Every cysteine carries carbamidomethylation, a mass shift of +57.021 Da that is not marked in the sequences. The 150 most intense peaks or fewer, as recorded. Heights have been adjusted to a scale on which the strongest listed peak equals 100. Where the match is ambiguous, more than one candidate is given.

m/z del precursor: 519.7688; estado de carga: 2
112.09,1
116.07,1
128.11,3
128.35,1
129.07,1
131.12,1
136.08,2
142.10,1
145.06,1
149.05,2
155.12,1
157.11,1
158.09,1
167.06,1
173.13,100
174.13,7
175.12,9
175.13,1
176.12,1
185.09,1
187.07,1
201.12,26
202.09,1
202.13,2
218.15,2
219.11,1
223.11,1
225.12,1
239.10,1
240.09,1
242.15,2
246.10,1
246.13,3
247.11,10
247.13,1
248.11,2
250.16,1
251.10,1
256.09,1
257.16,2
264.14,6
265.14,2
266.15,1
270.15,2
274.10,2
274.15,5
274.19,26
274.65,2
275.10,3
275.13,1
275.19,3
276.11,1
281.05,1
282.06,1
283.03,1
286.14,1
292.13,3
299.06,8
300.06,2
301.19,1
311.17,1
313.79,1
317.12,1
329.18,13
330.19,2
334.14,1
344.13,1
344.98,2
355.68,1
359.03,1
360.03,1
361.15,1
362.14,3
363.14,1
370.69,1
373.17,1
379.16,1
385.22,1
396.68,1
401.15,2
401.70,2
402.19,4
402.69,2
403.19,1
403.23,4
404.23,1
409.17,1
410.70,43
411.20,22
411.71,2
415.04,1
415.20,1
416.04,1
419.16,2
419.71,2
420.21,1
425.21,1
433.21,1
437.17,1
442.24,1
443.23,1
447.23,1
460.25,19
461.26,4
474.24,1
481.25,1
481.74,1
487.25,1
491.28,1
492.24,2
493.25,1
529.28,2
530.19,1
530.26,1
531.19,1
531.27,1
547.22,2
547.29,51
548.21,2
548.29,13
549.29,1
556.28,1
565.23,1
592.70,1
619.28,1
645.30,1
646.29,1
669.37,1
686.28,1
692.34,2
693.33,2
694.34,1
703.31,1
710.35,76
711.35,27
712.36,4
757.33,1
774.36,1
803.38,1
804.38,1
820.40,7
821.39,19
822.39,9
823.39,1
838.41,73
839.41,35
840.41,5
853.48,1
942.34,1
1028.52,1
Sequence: SIQYSGEVR (0.99)
Elemental formula: C44H71N13O16
Monoisotopic mass: 1037.5142 Da
Intensity explained: 88%
From protein: Catalase (CAT, P04040)
Position in protein: 422-430
Taxon: Homo sapiens
Labelled peaks: R-17 immonium at 112.09 | Y immonium at 136.08 | internal SG at 145.06 | y1-18 at 157.11 | y1-17 at 158.09 | a2 at 173.13 | a2 iso1 at 174.13 | y1 at 175.12 | y1 iso1 at 176.12 | internal GE at 187.07 | b2 at 201.12 | b2 iso1 at 202.13 | internal YS-28 at 223.11 | internal IQ at 242.15 | internal YS at 251.10 | internal SGE-18 at 256.09 | y2-17 at 257.16 | internal QY-28 at 264.14 | internal QY-28 iso1 at 265.14 | internal SGE at 274.10 | y5(2+) at 274.15 | y2 at 274.19 | y5(2+) iso1 at 274.65 | internal GEV at 286.14 | internal QY at 292.13 | a3 at 301.19 | b3-18 at 311.17 | b3 at 329.18 | b3 iso1 at 330.19 | y6(2+) at 355.68 | internal QYS-18 at 361.15 | internal SGEV at 373.17 | internal QYS at 379.16 | y3-18 at 385.22 | y3 at 403.23 | y3 iso1 at 404.23 | y7-18(2+) at 410.70 | y7-18(2+) iso1 at 411.20 | y7-18(2+) iso2 at 411.71 | y7(2+) at 419.71 | y7(2+) iso1 at 420.21 | internal YSGE at 437.17 | y4-18 at 442.24 | y4-17 at 443.23 | y4 at 460.25 | y4 iso1 at 461.26 | b4-18 at 474.24 | b4 at 492.24 | b4 iso1 at 493.25 | y5-18 at 529.28 | y5-17 at 530.26 | y5-17 iso1 at 531.27 | y5 at 547.29 | y5 iso1 at 548.29 | y5 iso2 at 549.29 | b6-17 at 619.28 | y6-18 at 692.34 | y6-17 at 693.33 | y6 at 710.35 | y6 iso1 at 711.35 | y6 iso2 at 712.36 | y7-18 at 820.40 | y7-17 at 821.39 | y7-17 iso1 at 822.39 | y7-17 iso2 at 823.39 | y7 at 838.41 | y7 iso1 at 839.41 | y7 iso2 at 840.41

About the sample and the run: Sample species: Homo sapiens. The peptide ions were fragmented by HCD.